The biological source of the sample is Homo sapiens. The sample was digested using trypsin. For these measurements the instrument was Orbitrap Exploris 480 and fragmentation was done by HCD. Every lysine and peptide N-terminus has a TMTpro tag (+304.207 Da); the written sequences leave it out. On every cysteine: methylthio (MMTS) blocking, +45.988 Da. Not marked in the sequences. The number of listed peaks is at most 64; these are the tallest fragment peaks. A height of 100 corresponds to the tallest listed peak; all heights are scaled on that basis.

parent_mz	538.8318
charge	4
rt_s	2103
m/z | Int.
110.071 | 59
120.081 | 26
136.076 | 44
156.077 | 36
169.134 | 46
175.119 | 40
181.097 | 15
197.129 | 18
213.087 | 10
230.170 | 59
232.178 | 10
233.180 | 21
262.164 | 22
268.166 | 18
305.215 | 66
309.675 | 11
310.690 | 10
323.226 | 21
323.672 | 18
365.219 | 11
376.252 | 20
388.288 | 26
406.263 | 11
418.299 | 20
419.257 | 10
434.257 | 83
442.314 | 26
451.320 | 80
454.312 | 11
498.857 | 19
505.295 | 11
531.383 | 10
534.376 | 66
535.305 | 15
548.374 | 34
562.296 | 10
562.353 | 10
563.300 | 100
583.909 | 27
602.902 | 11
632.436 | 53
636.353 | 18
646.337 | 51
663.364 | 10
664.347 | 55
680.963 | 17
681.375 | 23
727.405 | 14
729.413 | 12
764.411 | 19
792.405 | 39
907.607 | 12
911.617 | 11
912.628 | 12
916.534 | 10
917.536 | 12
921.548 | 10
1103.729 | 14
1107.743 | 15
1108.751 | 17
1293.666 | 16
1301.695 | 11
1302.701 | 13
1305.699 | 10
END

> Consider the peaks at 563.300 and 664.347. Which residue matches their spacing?
Measured gap 101.047 versus residue mass 101.048: a match to threonine (T).

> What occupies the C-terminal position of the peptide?
Lysine, symbol K.

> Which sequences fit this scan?
EETQPPVALKK
Probability: 99%
Could also be: none

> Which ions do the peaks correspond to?
563.300 b2
434.257 b1
451.320 y1
305.215 tag ion
534.376 y4^2+
664.347 b3
632.436 y6^2+
646.337 b3-H2O
169.134 internal PV-CO
792.405 b4
583.909 y5^2+
442.314 y2^2+
764.411 a4
498.857 y3^2+
636.353 a3
197.129 internal PV
268.166 internal PVA
680.963 y7^2+
535.305 a2
365.219 internal PPVA
454.312 y7^3+
406.263 a1

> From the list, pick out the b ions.
b1, b2, b3 and b4.